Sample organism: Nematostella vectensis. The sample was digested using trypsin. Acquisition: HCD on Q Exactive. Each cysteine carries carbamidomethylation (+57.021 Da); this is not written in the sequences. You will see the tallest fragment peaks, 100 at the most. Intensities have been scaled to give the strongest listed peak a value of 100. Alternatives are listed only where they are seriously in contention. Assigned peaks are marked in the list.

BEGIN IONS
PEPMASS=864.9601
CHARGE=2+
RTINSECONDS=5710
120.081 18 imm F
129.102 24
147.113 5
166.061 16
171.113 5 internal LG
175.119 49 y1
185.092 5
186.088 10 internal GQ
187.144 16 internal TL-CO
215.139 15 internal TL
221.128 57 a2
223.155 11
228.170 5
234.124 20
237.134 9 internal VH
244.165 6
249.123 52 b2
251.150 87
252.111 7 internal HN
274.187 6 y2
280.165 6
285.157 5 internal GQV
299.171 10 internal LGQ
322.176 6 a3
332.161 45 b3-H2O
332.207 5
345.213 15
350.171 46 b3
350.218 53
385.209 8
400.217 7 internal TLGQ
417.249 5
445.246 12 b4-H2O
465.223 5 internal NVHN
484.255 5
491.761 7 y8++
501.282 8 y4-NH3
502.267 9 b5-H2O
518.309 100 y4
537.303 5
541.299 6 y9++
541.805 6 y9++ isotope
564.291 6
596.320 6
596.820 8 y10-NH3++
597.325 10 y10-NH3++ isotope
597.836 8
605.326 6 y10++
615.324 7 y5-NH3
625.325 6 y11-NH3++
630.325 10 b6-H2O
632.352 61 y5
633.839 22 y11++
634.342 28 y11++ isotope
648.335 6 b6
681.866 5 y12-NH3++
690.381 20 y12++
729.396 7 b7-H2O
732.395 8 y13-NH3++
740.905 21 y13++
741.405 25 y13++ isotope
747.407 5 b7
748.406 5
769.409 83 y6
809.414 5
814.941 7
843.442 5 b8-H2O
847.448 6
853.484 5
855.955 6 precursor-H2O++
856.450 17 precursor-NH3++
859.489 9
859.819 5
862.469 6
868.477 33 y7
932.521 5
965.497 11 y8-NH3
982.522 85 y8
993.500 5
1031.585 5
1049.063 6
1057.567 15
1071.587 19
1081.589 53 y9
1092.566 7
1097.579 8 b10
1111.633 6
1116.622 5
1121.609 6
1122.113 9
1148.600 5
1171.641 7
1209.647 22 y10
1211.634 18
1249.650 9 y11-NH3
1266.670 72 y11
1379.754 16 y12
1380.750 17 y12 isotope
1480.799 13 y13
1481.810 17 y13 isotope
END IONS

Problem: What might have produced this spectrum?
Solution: TFTLGQVNVHNPFVR
Match probability: 0.99